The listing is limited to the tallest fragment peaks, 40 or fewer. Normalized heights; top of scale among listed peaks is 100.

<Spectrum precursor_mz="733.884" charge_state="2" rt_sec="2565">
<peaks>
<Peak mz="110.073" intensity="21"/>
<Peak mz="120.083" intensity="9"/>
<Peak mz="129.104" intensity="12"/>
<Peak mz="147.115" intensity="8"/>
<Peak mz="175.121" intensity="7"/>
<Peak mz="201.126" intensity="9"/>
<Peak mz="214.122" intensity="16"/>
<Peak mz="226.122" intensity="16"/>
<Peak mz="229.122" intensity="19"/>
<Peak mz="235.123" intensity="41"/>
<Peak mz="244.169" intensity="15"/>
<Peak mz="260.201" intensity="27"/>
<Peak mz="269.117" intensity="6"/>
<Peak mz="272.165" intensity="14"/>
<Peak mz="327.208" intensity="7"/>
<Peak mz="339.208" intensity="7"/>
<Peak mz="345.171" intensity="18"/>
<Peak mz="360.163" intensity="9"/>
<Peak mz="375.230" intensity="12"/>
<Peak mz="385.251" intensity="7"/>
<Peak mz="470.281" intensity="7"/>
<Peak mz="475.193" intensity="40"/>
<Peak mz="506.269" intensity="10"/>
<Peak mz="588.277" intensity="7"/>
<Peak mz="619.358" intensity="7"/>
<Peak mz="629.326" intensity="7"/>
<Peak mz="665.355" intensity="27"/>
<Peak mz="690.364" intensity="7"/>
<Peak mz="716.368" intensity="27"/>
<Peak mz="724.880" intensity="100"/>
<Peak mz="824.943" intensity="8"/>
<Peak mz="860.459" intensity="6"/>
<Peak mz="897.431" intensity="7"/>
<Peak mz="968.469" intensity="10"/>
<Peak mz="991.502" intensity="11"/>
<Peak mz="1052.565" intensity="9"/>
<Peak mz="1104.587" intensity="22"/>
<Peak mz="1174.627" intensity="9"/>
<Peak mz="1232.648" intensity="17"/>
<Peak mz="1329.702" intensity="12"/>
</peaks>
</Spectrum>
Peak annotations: 175.121 y1 +R, 860.459 y7, 991.502 y8 +M, 1104.587 y9 +L, 1232.648 y10 +Q, 1329.702 y11 +P, 665.355 y11++, 235.123 b2 +HP, 345.171 b3-H2O, 724.880 parent-H2O++, 201.126 internal LS, 226.122 internal PQ, 339.208 internal PQL, 110.073 Imm-H
First choice: HPQLMEENILSR
Conf.: 0.99
Modifications: none; Chemical formula: C62H103N19O20S; Calculated monoisotopic mass: 1465.7347 Da; Backbone bonds with an ion: 6 of 11; Protein: Glutamate dehydrogenase (CKN69_11265, A0A5F0MCN0); Location: 43-54; Species: Carnobacterium divergens

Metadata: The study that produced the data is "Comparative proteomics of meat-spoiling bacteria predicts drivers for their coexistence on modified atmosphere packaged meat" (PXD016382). Experimental condition: material: bacterial cells; medium: meat simulation medium; time: exponential growth phase. The protease here was trypsin. These are HCD spectra acquired on Q Exactive HF-X.